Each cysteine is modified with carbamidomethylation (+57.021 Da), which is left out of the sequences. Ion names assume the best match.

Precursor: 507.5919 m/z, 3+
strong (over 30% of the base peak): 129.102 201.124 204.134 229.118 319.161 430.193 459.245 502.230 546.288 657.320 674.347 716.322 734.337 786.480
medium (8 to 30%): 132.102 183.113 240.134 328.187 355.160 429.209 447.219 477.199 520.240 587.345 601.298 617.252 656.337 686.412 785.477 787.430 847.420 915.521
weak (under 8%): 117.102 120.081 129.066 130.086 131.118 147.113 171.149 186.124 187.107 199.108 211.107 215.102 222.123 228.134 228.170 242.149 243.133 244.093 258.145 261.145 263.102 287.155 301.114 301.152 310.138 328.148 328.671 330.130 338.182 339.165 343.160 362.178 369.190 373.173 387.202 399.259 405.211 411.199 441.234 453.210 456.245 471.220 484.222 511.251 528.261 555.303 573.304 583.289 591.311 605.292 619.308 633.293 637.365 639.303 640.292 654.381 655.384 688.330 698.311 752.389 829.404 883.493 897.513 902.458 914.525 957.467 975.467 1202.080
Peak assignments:
| m/z | ion |
|---|---|
| 147.113 | y1 +K |
| 204.134 | y2 +G |
| 319.161 | y3 +D |
| 447.219 | y4 +Q |
| 546.288 | y5 +V |
| 674.347 | y6 +Q |
| 787.430 | y7 +I |
| 902.458 | y8 +D |
| 258.145 | b2 +EK |
| 405.211 | b3 +F |
| 520.240 | b4 +D |
| 619.308 | b5 +V |
| 734.337 | b6 +D |
| 847.420 | b7 +I |
| 129.102 | y1-H2O |
| 130.086 | y1-NH3 |
| 186.124 | y2-H2O |
| 187.107 | y2-NH3 |
| 301.152 | y3-H2O |
| 429.209 | y4-H2O |
| 430.193 | y4-NH3 |
| 656.337 | y6-H2O |
| 657.320 | y6-NH3 |
| 328.671 | y6-H2O²⁺ |
| 240.134 | b2-H2O |
| 387.202 | b3-H2O |
| 502.230 | b4-H2O |
| 601.298 | b5-H2O |
| 716.322 | b6-H2O |
| 829.404 | b7-H2O |
| 957.467 | b8-H2O |
| 591.311 | a5 |
| 201.124 | int. DI-CO |
| 215.102 | int. DV |
| 228.134 | int. QV |
| 229.118 | int. DI |
| 242.149 | int. IQ |
| 244.093 | int. QD |
| 263.102 | int. FD |
| 301.114 | int. QDG |
| 328.187 | int. VDI |
| 330.130 | int. DVD |
| 343.160 | int. VQD |
| 456.245 | int. VDIQ |
| 471.220 | int. QVQD |
| 477.199 | int. FDVD |
| 120.081 | imm F |
Likeliest peptide: EKFDVDIQVQDGK (99%)
PTMs: none | Chemical formula: C66H105N17O24 | Theoretical neutral mass: 1519.7518 Da | Explained intensity: 73% | Bonds covered: 11 of 12 | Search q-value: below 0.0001 | Neutral mass: 1519.754 Da

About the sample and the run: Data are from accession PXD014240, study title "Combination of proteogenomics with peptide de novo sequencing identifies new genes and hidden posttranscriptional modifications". The sample material stems from Sordaria macrospora. The sample: strain: R19027 (wild type); genotype: wild type; genome: PRJNA391581; material: mycelium; time: 7 days; medium: BMM liquid medium; method: trypsin digestion, pH 8. The digest was prepared with trypsin.